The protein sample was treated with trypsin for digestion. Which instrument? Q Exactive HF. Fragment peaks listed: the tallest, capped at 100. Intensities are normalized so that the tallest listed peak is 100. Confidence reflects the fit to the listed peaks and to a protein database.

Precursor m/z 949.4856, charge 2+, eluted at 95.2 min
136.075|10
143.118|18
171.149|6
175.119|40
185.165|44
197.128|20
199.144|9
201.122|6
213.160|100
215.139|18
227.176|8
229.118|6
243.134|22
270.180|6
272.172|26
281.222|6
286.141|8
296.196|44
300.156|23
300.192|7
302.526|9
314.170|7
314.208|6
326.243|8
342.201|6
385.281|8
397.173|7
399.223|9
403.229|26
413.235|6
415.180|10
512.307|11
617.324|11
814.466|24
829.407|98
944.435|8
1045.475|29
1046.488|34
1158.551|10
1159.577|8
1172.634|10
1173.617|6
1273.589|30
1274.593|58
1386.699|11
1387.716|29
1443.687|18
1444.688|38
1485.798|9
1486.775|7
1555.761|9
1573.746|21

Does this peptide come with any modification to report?
The answer is no.

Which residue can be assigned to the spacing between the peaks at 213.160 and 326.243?
Subtraction gives 113.083, which matches the residue mass of leucine or isoleucine (L/I) (113.084).

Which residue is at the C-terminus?
Arginine, written R.

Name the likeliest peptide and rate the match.
VLIEGIDITDPDVDIDR - 90%

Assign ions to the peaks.
175.119 [y_1], 185.165 [a_2], 197.128 [int(IT-18)], 201.122 [int(ID-28)], 213.160 [b_2], 215.139 [int(IT)], 227.176 [int(LI)], 229.118 [int(ID)], 243.134 [int(IE)], 286.141 [int(GID)], 300.156 [int(IEG)], 326.243 [b_3], 342.201 [int(IDI)], 399.223 [int(GIDI)], 403.229 [y_3], 415.180 [int(EGID)], 512.307 [b_5], 617.324 [y_5], 829.407 [y_7], 944.435 [y_8], 1045.475 [y_9], 1046.488 [y_9 isotope], 1158.551 [y_10], 1273.589 [y_11], 1386.699 [y_12], 1443.687 [y_13]

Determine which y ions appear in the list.
y1, y3, y5, y7, y8, y9, y10, y11, y12 and y13.

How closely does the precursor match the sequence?
The error is -6.0 ppm relative to the theoretical m/z of 949.4913.

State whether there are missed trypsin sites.
No.

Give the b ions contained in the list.
b2, b3 and b5.